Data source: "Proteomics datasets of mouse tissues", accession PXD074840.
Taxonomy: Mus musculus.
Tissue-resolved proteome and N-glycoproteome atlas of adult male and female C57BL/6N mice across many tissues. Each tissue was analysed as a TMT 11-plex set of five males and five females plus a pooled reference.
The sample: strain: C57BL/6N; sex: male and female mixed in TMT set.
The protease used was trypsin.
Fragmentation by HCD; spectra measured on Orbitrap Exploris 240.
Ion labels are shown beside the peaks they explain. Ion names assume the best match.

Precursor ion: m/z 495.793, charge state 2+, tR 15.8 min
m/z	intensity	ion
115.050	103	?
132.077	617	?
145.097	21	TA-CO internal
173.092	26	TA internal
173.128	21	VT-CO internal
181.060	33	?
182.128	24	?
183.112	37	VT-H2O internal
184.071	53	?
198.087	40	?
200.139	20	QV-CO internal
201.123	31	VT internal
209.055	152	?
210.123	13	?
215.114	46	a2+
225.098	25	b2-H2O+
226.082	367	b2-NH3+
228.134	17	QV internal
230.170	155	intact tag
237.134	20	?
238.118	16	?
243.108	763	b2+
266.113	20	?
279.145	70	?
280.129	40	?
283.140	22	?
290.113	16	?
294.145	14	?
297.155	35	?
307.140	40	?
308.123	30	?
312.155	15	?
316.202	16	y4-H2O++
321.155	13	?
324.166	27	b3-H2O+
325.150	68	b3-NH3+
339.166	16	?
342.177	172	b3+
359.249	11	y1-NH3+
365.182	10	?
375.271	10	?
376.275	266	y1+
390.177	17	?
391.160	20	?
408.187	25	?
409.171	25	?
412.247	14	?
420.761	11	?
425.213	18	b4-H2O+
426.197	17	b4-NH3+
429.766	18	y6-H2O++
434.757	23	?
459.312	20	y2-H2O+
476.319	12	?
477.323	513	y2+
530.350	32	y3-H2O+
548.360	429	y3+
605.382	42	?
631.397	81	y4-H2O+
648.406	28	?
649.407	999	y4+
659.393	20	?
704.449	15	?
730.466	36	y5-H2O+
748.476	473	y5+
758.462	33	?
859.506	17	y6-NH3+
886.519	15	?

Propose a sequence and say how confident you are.
NQVTATK[TMT6plex]
Posterior probability: 99%
Alternative assignments: n/a

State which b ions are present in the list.
b2 and b3.

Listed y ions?
y1, y2, y3, y4 and y5.